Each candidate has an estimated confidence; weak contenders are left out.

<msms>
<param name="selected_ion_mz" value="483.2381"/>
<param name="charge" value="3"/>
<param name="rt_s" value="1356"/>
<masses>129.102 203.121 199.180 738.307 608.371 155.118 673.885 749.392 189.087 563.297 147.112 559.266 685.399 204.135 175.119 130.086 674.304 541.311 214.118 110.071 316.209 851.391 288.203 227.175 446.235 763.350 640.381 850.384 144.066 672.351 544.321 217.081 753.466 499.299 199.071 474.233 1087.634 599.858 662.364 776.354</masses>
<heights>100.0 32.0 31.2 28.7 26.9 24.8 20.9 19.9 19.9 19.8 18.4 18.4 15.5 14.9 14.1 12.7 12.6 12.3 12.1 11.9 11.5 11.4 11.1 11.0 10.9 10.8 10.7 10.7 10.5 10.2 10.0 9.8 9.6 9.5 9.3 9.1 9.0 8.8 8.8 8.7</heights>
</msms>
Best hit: ARAEMLSDQAEAR
Probability: 90%
Theoretical neutral mass: 1446.6885 Da
Explained intensity: 9%
Backbone bonds with an ion: 4 of 12
Protein: Ribosomal protein L19 (100122206, A0A7M7QWL6)
Residues: 150-162
Protein's organism: Nasonia vitripennis
Identified fragments: 175.119 is y1, 446.235 is y4, 776.354 is y7, 559.266 is b5, 672.351 is b6

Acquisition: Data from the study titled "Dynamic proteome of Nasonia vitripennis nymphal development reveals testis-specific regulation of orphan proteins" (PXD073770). Sample origin: Nasonia vitripennis. Enzyme: trypsin. Instrument used: Q Exactive HF.